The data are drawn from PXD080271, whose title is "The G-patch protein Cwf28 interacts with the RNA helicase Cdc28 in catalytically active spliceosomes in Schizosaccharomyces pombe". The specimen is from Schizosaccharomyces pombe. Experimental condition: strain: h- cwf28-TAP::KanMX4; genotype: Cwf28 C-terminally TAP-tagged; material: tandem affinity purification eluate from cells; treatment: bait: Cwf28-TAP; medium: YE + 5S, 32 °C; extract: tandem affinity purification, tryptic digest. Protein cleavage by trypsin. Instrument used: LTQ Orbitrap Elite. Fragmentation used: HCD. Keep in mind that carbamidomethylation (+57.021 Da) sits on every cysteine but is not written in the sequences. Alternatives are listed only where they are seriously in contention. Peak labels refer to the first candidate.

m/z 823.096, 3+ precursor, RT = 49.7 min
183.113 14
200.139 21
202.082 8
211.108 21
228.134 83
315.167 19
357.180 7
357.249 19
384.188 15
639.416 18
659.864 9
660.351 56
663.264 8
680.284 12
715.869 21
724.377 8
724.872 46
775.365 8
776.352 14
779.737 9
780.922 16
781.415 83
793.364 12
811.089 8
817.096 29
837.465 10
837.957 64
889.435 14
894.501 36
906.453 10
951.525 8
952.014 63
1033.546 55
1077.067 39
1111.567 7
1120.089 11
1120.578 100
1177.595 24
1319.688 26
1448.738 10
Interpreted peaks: 357.249 (y3), 639.416 (y6), 1319.688 (y12), 660.351 (y12 2+), 1448.738 (y13), 724.872 (y13 2+), 781.415 (y14 2+), 837.957 (y15 2+), 894.501 (y16 2+), 952.014 (y17 2+), 1033.546 (y18 2+), 1077.067 (y19 2+), 1120.578 (y20 2+), 1177.595 (y21 2+), 228.134 (b2), 315.167 (b3), 680.284 (b6), 793.364 (b7), 906.453 (b8), 715.869 (y13-H2O 2+), 1111.567 (y20-H2O 2+), 211.108 (b2-NH3), 384.188 (b4-H2O), 663.264 (b6-NH3), 775.365 (b7-H2O), 776.352 (b7-NH3), 889.435 (b8-NH3), 200.139 (a2), 817.096 (prec-H2O 3+), 202.082 (int. NS)
Candidate: LNSSYDLLIEPQ[+0.9840]SHETPGKPLK
How sure: 90%
PTMs: deamidation on Q12
Formula: C110H175N27O37
Monoisotopic mass: 2466.2642 Da
Backbone bonds with an ion: 12 of 21
From protein: Pre-mRNA-splicing factor ATP-dependent RNA helicase-like protein cdc28 (cdc28, Q10752)
Protein positions: 93-114
Protein's organism: Schizosaccharomyces pombe
Neutral mass: 2466.266 Da